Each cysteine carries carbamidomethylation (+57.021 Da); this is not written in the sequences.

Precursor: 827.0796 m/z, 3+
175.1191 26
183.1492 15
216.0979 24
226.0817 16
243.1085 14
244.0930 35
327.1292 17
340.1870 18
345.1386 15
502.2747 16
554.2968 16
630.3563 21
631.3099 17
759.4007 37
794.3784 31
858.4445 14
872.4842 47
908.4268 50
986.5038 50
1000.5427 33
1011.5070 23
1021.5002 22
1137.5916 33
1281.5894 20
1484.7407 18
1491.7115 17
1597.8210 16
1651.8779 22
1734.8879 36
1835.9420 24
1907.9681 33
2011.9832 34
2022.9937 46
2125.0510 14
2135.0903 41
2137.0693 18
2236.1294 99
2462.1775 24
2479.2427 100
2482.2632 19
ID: NETLDATHLAEFHQIEGLVADR (high, 99%)
Chemical formula: C107H167N31O37 | Theoretical neutral mass: 2478.2139 Da | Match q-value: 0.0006 | Protein: phenylalanine--tRNA ligase (NEMVEDRAFT_v1g172762, A7SP79) | Organism: Nematostella vectensis | Observed mass: 2478.217 Da
Fragment assignments:
- 175.1191: y1
- 216.0979: a2
- 226.0817: b2-H2O
- 244.0930: b2
- 327.1292: b3-H2O
- 345.1386: b3
- 630.3563: y6
- 759.4007: y7
- 872.4842: y8
- 1000.5427: y9
- 1011.5070: y18++
- 1137.5916: y10
- 1484.7407: y13
- 1597.8210: y14
- 1734.8879: y15
- 1835.9420: y16
- 2135.0903: y19
- 2236.1294: y20

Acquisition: The sample originates from Nematostella vectensis. The peptides come from proteins digested with trypsin. Source instrument: Q Exactive. Peaks come from MaxQuant's processed lists, in which most multiply charged fragments are given as 1+.